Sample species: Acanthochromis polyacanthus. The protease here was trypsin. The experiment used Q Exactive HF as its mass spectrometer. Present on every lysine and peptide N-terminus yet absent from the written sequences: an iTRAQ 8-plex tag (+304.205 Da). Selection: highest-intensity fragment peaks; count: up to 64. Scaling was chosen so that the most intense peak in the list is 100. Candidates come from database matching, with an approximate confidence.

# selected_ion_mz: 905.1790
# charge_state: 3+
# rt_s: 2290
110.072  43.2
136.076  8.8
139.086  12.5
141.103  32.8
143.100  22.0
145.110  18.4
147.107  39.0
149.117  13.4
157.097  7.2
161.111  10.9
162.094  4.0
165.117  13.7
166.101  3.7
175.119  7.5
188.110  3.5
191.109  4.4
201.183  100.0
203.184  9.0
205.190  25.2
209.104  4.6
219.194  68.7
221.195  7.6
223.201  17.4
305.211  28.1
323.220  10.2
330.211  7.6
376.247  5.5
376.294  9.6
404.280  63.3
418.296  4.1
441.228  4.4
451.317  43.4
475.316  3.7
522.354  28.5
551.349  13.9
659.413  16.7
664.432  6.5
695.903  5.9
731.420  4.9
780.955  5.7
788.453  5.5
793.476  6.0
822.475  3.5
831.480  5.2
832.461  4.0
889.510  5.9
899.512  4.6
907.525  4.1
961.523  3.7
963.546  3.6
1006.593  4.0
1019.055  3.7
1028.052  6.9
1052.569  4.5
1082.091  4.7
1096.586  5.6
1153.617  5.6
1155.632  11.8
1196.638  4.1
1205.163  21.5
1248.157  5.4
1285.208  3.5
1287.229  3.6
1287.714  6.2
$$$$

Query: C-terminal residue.
Lysine, written K.

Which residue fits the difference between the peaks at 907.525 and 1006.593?
A difference of 99.068 is observed; it matches valine (V), residue mass 99.068.

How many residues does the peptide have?
Length: 18 residues.

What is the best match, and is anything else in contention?
1. VFLENVIRDAVTYTEHAK - 99%

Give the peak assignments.
451.317 -> y1; 522.354 -> y2; 659.413 -> y3; 330.211 -> y3(2+); 788.453 -> y4; 889.510 -> y5; 1052.569 -> y6; 1153.617 -> y7; 1082.091 -> y16(2+); 1155.632 -> y17(2+); 404.280 -> b1; 551.349 -> b2; 664.432 -> b3; 793.476 -> b4; 907.525 -> b5; 1006.593 -> b6; 695.903 -> b9(2+); 731.420 -> b10(2+); 780.955 -> b11(2+); 831.480 -> b12(2+); 963.546 -> b14(2+); 1028.052 -> b15(2+); 1096.586 -> b16(2+); 822.475 -> b12-H2O(2+); 1019.055 -> b15-H2O(2+); 899.512 -> parent-NH3(3+); 110.072 -> H immonium; 136.076 -> Y immonium; 305.211 -> cleaved tag

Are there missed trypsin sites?
The missed-cleavage count is 1, with no cut after R8.